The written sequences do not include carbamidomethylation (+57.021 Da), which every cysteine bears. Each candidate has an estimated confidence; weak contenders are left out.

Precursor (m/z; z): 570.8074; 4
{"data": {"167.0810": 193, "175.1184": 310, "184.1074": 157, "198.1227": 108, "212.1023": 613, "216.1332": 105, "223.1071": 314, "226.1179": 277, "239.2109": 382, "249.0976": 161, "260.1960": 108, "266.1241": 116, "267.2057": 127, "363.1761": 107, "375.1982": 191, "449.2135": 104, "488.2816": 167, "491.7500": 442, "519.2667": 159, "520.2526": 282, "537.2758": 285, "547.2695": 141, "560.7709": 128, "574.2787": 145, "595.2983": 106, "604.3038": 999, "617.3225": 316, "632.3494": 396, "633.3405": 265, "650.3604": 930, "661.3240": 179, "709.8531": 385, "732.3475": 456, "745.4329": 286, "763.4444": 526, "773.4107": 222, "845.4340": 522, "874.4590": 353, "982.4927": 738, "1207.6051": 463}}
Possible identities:
1. QHTVALIVPNPQHLDEIAER (secure)
Modifications: none; Error: -0.8 ppm; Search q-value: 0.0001; Neutral mass: 2279.200 Da
Assigned peaks:
604.30	y10++
650.36	b6
982.49	y8
212.10	int(PN)
763.44	b7
845.43	y7
1207.61	y10
732.35	y6
491.75	y8++
632.35	b6-H2O
709.85	y12++
617.32	y5
175.12	y1
745.43	b7-H2O
537.28	b5
520.25	b5-NH3
226.12	int(PQ)
375.20	y3
661.32	y11++
488.28	y4
249.10	b2-NH3
519.27	b5-H2O
184.11	int(PN-CO)
547.27	y9-NH3++
266.12	b2
198.12	int(PQ-CO)
363.18	int(PQH)
595.30	y10-H2O++
449.21	b4-NH3

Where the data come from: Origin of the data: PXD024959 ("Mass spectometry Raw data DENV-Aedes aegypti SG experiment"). The study covers Aedes aegypti and Dengue virus. The digesting enzyme was trypsin.